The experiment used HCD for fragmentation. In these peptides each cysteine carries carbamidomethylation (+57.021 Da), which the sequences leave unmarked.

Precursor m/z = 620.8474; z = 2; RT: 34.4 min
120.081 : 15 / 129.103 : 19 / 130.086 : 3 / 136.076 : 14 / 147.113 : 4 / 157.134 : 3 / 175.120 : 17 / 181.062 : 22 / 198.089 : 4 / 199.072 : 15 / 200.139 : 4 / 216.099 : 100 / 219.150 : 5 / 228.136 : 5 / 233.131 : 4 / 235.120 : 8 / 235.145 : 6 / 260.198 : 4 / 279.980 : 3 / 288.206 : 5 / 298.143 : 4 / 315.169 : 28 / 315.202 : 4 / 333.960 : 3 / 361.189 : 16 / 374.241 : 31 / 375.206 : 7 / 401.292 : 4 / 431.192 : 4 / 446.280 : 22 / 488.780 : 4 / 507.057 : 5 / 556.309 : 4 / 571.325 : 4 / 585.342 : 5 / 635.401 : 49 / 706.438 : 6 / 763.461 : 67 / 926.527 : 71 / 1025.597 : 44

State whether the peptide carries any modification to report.
None.

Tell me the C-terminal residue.
R (arginine).

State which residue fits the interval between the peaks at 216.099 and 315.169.
Between the peaks lies a gap of 99.070, matching valine (V), for which the residue mass is 99.068.

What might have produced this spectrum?
#1 SQVYGAPHLLR (99%)

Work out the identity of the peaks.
{"immonium Y": 136.076, "y1": 175.120, "b2-H2O": 198.089, "b2-NH3": 199.072, "int QV-CO": 200.139, "b2": 216.099, "int QV": 228.136, "int PH": 235.120, "y2": 288.206, "b3-NH3": 298.143, "b3": 315.169, "y3": 401.292, "y5": 635.401, "y6": 706.438, "y7": 763.461, "y8": 926.527, "y9": 1025.597}

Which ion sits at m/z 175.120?
The ion at m/z 175.120 is y1, corresponding to the last residue (R), charge 1+.

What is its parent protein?
Mortality factor 4-like protein 1 (MORF4L1, Q9UBU8), residues 294 to 304; the same sequence is also encoded elsewhere (other genes: 1).